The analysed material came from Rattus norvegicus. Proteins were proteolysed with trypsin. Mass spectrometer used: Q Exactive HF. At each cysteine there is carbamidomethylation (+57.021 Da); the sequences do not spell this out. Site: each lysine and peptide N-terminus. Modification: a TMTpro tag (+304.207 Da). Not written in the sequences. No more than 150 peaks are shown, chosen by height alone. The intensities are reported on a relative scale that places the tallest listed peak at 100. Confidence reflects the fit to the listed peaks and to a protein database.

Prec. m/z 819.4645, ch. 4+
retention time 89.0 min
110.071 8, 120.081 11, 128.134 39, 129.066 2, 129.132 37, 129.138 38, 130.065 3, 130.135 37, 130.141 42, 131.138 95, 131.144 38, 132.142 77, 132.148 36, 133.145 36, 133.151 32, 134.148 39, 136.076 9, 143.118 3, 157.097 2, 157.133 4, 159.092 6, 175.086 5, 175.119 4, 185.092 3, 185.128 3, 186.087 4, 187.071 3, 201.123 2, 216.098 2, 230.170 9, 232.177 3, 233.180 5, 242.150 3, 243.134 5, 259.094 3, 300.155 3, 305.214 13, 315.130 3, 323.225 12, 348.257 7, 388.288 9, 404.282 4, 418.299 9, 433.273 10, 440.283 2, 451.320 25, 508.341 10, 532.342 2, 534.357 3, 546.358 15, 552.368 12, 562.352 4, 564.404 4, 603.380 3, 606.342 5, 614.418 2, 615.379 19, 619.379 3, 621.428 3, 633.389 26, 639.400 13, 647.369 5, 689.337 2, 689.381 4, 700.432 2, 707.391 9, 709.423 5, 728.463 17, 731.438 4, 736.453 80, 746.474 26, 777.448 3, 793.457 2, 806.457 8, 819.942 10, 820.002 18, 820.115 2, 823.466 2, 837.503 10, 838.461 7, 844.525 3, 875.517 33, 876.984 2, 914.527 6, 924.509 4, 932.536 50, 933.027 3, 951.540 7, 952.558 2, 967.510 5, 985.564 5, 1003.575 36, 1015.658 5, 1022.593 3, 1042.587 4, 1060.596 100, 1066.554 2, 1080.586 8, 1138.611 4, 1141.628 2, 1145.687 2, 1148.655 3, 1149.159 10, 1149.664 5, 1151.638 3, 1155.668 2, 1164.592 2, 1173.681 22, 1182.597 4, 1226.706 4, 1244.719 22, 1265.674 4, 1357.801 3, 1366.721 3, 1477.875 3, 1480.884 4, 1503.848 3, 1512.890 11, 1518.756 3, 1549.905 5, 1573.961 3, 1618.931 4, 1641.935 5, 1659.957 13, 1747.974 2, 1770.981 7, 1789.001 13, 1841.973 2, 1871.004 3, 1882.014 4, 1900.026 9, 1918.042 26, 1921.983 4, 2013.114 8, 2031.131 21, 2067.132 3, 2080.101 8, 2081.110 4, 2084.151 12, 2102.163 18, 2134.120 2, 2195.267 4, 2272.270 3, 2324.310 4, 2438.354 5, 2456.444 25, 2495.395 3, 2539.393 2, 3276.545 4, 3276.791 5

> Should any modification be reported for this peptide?
Negative.

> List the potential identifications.
QLSLEGAGLAIEEFKENTPSTK
ID confidence: 0.99
Next best: none

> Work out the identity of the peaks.
| m/z | ion |
|---|---|
| 120.08 | imm F |
| 128.13 | reporter ion |
| 129.07 | internal GA |
| 129.13 | reporter ion |
| 129.14 | reporter ion |
| 130.14 | reporter ion |
| 130.14 | reporter ion |
| 131.14 | reporter ion |
| 131.14 | reporter ion |
| 132.14 | reporter ion |
| 132.15 | reporter ion |
| 133.15 | reporter ion |
| 133.15 | reporter ion |
| 134.15 | reporter ion |
| 157.10 | internal PS-CO |
| 157.13 | internal LA-CO |
| 185.09 | internal PS |
| 185.13 | internal LA |
| 186.09 | internal GAG |
| 187.07 | internal EG |
| 201.12 | internal LS |
| 216.10 | internal NT |
| 242.15 | internal AGL |
| 243.13 | internal LE |
| 259.09 | internal EE |
| 300.16 | internal LEG |
| 305.21 | tag ion |
| 315.13 | internal EGAG |
| 433.27 | b1 |
| 451.32 | y1 |
| 534.36 | y2-H2O |
| 546.36 | b2 |
| 552.37 | y2 |
| 562.35 | internal KE |
| 615.38 | b3-H2O |
| 633.39 | b3 |
| 639.40 | y3 |
| 709.42 | internal EFK |
| 728.46 | b4-H2O |
| 736.45 | y4 |
| 746.47 | b4 |
| 777.45 | internal KENT |
| 823.47 | internal FKEN |
| 837.50 | y5 |
| 838.46 | internal EEFK |
| 875.52 | b5 |
| 914.53 | b6-H2O |
| 932.54 | b6 |
| 951.54 | y6 |
| 985.56 | b7-H2O |
| 1003.58 | b7 |
| 1042.59 | b8-H2O |
| 1060.60 | b8 |
| 1080.59 | y7 |
| 1145.69 | a9 |
| 1155.67 | b9-H2O |
| 1173.68 | b9 |
| 1226.71 | b10-H2O |
| 1244.72 | b10 |
| 1357.80 | b11 |
| 1512.89 | y8 |
| 1641.94 | y9-H2O |
| 1659.96 | y9 |
| 1770.98 | y10-H2O |
| 1789.00 | y10 |
| 1900.03 | y11-H2O |
| 1918.04 | y11 |
| 2013.11 | y12-H2O |
| 2031.13 | y12 |
| 2084.15 | y13-H2O |
| 2102.16 | y13 |
| 2195.27 | b15 |
| 2272.27 | y15 |
| 2324.31 | b16 |
| 2438.35 | b17 |
| 2539.39 | b18 |